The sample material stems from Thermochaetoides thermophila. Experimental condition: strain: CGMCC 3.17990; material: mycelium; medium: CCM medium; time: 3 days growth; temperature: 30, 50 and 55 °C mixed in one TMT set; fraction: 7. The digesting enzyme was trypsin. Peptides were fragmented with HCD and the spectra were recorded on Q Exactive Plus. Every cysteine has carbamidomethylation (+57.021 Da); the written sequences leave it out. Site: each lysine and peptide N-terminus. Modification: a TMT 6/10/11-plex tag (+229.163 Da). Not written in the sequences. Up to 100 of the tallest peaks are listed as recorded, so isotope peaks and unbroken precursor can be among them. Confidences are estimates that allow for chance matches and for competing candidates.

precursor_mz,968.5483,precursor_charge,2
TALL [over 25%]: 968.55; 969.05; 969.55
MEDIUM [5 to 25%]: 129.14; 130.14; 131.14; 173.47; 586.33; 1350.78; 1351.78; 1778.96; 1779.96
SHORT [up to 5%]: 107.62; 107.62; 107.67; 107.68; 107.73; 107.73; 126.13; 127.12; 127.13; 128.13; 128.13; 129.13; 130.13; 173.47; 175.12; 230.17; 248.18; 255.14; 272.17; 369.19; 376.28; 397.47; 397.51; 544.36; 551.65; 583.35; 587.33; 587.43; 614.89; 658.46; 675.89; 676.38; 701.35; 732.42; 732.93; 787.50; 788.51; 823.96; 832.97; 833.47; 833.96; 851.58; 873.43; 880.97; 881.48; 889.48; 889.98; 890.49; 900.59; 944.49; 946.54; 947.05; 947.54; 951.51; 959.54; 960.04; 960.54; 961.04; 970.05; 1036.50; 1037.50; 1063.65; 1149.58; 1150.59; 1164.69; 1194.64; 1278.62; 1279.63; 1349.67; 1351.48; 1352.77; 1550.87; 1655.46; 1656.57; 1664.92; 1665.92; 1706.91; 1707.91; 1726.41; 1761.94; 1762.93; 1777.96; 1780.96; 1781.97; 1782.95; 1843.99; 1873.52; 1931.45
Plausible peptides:
- KAEIYTADLSNPR | almost certain
PTMs: only the fixed ones
Error: -0.6 ppm
Cleavages seen: 12 of 12
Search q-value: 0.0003
Organism: Chaetomium thermophilum
Fragment assignments: tag reporter = 126.13, tag reporter = 127.12, tag reporter = 127.13, tag reporter = 128.13, tag reporter = 128.13, tag reporter = 129.13, tag reporter = 129.14, tag reporter = 130.13, tag reporter = 130.14, tag reporter = 131.14, y(1) = 175.12, whole tag = 230.17, y(2)-NH3 = 255.14, y(2) = 272.17, y(3)-NH3 = 369.19, y(5) = 586.33, y(5) isotope = 587.33, b(1) = 587.43, b(2) = 658.46, b(8)²⁺ = 675.89, b(8)²⁺ isotope = 676.38, y(6) = 701.35, b(9)²⁺ = 732.42, b(9)²⁺ isotope = 732.93, b(3) = 787.50, b(3) isotope = 788.51, b(11)-H2O²⁺ = 823.96, b(11)²⁺ = 832.97, b(11)²⁺ isotope = 833.47, b(11)²⁺ 2nd isotope = 833.96, y(8) = 873.43, b(12)²⁺ = 881.48, b(4) = 900.59, precursor-H2O²⁺ = 959.54, precursor-NH3²⁺ = 960.04, precursor-NH3²⁺ isotope = 960.54, precursor-NH3²⁺ 2nd isotope = 961.04, precursor²⁺ = 968.55, precursor²⁺ isotope = 969.05, precursor²⁺ 2nd isotope = 969.55, precursor²⁺ 3rd isotope = 970.05, y(9) = 1036.50, y(9) isotope = 1037.50, b(5) = 1063.65, y(10) = 1149.58, y(10) isotope = 1150.59, b(6) = 1164.69, y(11) = 1278.62, y(11) isotope = 1279.63, y(12) = 1349.67, b(10) = 1550.87, b(11) = 1664.92, b(11) isotope = 1665.92